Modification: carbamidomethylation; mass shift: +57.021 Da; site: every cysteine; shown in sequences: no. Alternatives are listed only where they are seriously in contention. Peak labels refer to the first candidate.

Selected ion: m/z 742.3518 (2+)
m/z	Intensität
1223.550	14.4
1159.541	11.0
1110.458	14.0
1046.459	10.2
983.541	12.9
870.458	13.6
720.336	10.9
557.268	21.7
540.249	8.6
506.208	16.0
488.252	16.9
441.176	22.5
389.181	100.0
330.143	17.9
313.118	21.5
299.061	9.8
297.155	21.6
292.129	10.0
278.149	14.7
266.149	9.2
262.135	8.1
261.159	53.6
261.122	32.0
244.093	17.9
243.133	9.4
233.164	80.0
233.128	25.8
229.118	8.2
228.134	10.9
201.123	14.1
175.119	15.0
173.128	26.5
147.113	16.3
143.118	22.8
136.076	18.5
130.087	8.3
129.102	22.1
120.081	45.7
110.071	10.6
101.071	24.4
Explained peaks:
147.11	y1
262.14	y2
506.21	y4
720.34	y6
1110.46	y9
1223.55	y10
261.16	b2
129.10	y1-H2O
130.09	y1-NH3
1046.46	y9-CH4SO
1159.54	y10-CH4SO
233.16	a2
101.07	imm. Q
120.08	imm. F
Possible sequences: {"IFLDQM[+15.9949]TIDEDK": "99%"}
PTMs: oxidation on M6
Molecular formula: C64H102N14O24S
Calculated monoisotopic mass: 1482.6912 Da
Explained intensity: 40%
Bonds covered: 6 of 11
Precursor neutral mass: 1482.689 Da

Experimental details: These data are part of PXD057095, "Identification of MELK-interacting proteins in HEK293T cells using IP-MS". Taxon: Homo sapiens. Sample conditions: strain: HEK293T; material: cell lysate; extract: anti-FLAG immunoprecipitate, 3×FLAG peptide eluate; time: 48 h after transfection. Peptides were produced with trypsin as the protease. Peptides were fragmented with HCD and the spectra were recorded on Q Exactive HF.